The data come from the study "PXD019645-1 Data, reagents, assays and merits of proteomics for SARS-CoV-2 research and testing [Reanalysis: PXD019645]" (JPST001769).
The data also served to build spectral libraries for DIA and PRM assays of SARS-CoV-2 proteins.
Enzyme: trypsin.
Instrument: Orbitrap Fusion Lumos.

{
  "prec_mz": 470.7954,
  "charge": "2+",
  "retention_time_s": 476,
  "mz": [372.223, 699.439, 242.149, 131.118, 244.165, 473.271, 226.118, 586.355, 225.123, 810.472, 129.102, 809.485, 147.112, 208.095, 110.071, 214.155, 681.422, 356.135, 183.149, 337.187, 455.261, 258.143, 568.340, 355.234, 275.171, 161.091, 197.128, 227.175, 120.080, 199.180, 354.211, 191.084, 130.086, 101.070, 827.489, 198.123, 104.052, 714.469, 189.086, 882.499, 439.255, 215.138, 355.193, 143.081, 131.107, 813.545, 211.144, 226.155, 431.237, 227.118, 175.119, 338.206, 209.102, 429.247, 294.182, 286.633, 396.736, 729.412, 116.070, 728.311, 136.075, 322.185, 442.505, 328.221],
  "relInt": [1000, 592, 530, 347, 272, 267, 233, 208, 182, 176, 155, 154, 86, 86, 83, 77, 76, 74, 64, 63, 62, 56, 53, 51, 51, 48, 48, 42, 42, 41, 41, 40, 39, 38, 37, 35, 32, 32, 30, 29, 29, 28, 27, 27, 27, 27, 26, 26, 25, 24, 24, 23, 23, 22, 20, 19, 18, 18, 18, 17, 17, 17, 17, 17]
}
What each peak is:
101.070 immonium Q
129.102 y1-H2O
130.086 y1-NH3
147.112 y1
197.128 internal-LT-H2O
198.123 internal-PQ-CO
199.180 internal-IL-CO
214.155 a2
215.138 internal-LT
225.123 b2-NH3
226.118 internal-PQ
227.175 internal-IL
242.149 b2
258.143 y2-NH3
275.171 y2
328.221 internal-ILT
338.206 b3-NH3
354.211 y3-H2O
355.193 y3-NH3
355.234 b3
372.223 y3
455.261 y4-H2O
473.271 y4
568.340 y5-H2O
586.355 y5
681.422 y6-H2O
699.439 y6
809.485 y7-H2O
810.472 y7-NH3
827.489 y7
Best candidate: LQILTPQK
Match confidence: 99%
Other possibilities: n/a
Formula: C43H77N11O12; Theoretical neutral mass: 939.5753 Da; Error: +1.0 ppm; Share of listed intensity explained: 72%; Bond coverage: 7 of 7; Precursor neutral mass: 939.576 Da; Residues whose order the peaks leave open: none